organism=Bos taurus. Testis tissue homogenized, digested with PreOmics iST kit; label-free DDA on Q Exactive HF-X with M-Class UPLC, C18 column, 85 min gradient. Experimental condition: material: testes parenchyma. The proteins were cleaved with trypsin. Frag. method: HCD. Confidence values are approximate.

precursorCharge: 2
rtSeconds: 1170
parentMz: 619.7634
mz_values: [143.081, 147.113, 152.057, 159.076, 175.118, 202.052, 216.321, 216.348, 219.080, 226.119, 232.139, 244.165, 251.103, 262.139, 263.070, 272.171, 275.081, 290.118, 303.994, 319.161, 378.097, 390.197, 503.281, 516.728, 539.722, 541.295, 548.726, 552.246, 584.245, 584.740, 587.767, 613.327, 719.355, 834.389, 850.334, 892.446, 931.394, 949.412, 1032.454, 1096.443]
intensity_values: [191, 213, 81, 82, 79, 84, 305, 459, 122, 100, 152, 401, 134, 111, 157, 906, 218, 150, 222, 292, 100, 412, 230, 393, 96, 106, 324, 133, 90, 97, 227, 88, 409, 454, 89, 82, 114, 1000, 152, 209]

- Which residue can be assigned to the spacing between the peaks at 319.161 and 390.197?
  Between the peaks lies a gap of 71.036, matching alanine (A), for which the residue mass is 71.037.

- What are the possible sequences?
  AAM[+15.9949]DDSEIAGDK - 0.99

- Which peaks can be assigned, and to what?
  143.081 = b2, 147.113 = y1, 219.080 = int(AM[+15.9949]), 226.119 = b3-CH4SO, 262.139 = y2, 263.070 = int(M[+15.9949]D), 290.118 = b3, 319.161 = y3, 378.097 = int(M[+15.9949]DD), 390.197 = y4, 503.281 = y5, 516.728 = y10-CH4SO++, 539.722 = y10-H2O++, 548.726 = y10++, 552.246 = y11-CH4SO++, 584.245 = y11++, 587.767 = parent-CH4SO++, 719.355 = y7, 834.389 = y8, 931.394 = y9-H2O, 949.412 = y9, 1096.443 = y10

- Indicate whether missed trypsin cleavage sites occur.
  Count: 0.